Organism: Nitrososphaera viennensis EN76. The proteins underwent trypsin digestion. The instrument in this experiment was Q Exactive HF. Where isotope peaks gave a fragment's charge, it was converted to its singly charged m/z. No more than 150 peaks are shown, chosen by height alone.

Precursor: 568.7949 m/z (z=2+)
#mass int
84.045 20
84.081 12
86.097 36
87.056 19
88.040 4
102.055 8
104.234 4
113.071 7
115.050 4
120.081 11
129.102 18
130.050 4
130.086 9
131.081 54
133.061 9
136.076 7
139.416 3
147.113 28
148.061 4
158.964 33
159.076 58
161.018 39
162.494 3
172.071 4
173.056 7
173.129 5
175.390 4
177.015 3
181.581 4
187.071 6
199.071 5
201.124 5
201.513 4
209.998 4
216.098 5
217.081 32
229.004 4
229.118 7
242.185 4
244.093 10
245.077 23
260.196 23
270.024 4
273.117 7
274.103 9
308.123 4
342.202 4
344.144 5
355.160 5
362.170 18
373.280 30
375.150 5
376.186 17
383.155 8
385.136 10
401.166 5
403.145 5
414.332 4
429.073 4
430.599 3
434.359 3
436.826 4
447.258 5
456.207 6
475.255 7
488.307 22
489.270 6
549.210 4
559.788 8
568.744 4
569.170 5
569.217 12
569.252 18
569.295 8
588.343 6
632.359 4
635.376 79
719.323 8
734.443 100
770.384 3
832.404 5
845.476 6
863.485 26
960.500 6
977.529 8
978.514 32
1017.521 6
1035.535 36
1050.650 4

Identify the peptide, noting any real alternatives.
{"TGN[Deamidated]EVFDLLK": "99%"}

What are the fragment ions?
734.443 (y6) | 635.376 (y5) | 159.076 (b2) | 131.081 (a2) | 1035.535 (y9) | 86.097 (L/I immonium) | 978.514 (y8) | 217.081 (internal N[Deamidated]E-CO) | 373.280 (y3) | 147.113 (y1) | 863.485 (y7) | 245.077 (internal N[Deamidated]E) | 260.196 (y2) | 488.307 (y4) | 84.045 (E-H2O immonium) | 362.170 (internal VFD) | 129.102 (y1-H2O) | 376.186 (internal EVF) | 84.081 (K-NH3 immonium) | 120.081 (F immonium) | 385.136 (b4-H2O) | 274.103 (b3) | 130.086 (y1-NH3) | 559.788 (parent-H2O(2+)) | 102.055 (E immonium) | 173.056 (internal GN[Deamidated]) | 475.255 (internal VFDL) | 229.118 (internal EV) | 489.270 (internal FDLL) | 845.476 (y7-H2O) | 1017.521 (y9-H2O) | 960.500 (y8-H2O) | 375.150 (a4) | 403.145 (b4) | 401.166 (internal GN[Deamidated]EV) | 201.124 (internal EV-CO) | 344.144 (internal N[Deamidated]EV) | 242.185 (y2-H2O) | 88.040 (D immonium) | 342.202 (internal DLL)

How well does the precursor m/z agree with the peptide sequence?
Computed m/z 568.7953, giving -0.8 ppm error.